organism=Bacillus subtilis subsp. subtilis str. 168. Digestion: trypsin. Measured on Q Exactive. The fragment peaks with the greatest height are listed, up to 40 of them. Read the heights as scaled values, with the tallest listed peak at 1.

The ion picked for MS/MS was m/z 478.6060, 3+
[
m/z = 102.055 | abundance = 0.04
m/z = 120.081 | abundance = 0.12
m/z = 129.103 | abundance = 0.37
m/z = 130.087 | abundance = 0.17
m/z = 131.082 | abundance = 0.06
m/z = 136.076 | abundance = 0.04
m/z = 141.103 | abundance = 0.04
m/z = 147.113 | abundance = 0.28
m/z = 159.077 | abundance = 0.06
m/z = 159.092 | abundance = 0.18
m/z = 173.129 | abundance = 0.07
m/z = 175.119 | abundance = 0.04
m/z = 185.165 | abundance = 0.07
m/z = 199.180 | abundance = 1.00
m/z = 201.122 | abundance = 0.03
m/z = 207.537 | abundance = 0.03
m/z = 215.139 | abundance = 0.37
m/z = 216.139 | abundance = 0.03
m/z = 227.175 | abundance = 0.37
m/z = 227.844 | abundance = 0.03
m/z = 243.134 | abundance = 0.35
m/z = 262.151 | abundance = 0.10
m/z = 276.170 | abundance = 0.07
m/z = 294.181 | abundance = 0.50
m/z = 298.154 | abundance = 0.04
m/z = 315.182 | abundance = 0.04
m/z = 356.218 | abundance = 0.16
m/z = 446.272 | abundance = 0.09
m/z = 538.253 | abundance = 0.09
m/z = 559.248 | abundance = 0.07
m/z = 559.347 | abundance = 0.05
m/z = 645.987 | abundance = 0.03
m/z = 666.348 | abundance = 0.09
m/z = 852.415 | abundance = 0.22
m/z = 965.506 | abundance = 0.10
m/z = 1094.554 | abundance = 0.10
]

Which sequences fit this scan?
1) ILLEIWKEDFK [0.99]

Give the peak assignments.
{"199.18": "a(2)", "294.18": "y(2)", "129.10": "y(1)-H2O", "227.18": "b(2)", "215.14": "int LE-CO", "243.13": "int LE", "147.11": "y(1)", "852.42": "y(6)", "159.09": "imm W", "130.09": "y(1)-NH3", "356.22": "int LLE", "120.08": "imm F", "965.51": "y(7)", "1094.55": "y(8)", "538.25": "y(4)", "666.35": "y(5)", "559.25": "int WKED", "276.17": "y(2)-H2O", "102.06": "imm E", "315.18": "int WK"}

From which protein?
Uncharacterized protein YrhO (yrhO, O05405), residues 134 to 144.